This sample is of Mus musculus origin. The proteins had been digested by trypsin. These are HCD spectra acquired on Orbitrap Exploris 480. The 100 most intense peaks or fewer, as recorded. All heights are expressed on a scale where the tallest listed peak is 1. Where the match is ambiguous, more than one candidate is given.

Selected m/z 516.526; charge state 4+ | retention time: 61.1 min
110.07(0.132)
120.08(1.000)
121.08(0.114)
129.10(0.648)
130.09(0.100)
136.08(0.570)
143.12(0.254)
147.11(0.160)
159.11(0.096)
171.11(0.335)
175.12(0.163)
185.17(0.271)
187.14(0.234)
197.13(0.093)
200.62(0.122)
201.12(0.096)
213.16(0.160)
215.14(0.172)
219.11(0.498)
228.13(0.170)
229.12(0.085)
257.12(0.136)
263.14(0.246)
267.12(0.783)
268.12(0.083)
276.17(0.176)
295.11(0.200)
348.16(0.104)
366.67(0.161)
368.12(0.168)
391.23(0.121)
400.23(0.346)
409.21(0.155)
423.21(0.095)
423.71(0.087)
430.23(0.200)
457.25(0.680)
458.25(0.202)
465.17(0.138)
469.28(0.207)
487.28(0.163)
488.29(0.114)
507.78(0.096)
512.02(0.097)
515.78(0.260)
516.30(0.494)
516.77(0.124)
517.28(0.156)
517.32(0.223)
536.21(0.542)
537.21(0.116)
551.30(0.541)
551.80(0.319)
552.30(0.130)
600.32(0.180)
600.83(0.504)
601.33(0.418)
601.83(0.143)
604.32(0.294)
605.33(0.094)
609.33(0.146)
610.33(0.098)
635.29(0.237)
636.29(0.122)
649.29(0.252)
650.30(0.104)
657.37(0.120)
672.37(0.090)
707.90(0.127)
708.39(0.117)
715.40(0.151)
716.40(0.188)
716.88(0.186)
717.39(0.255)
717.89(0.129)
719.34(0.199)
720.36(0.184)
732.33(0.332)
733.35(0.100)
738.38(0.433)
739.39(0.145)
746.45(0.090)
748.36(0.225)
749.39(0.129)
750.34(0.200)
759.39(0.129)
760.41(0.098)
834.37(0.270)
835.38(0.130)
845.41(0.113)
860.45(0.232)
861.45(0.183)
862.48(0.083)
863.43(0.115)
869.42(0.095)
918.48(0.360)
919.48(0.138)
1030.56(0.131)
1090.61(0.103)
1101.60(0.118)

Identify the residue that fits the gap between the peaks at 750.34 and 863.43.
The gap comes to 113.09. The residue that fits is leucine or isoleucine (L/I), residue mass 113.08.

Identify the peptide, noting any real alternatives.
HDDPALTLVAGLTSNKPADK
Confidence: confident

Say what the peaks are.
110.07: imm(H)
129.10: y_1-18
130.09: y_1-17
147.11: y_1
228.13: internal VAG
366.67: b_7-18^2
368.12: b_3
423.21: b_8-18^2
423.71: b_8-18^2+i
430.23: y_4
465.17: b_4
512.02: p-18^4
536.21: b_5
537.21: b_5+i
551.30: y_11^2
551.80: y_11^2+i
552.30: y_11^2+2i
600.83: y_12^2
649.29: b_6
657.37: y_13^2
672.37: y_6
707.90: y_14^2
732.33: b_7-18
750.34: b_7
845.41: b_8-18
860.45: y_8
861.45: y_8+i
863.43: b_8
1030.56: y_10
1101.60: y_11

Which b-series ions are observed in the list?
b3, b4, b5, b6, b7 and b8.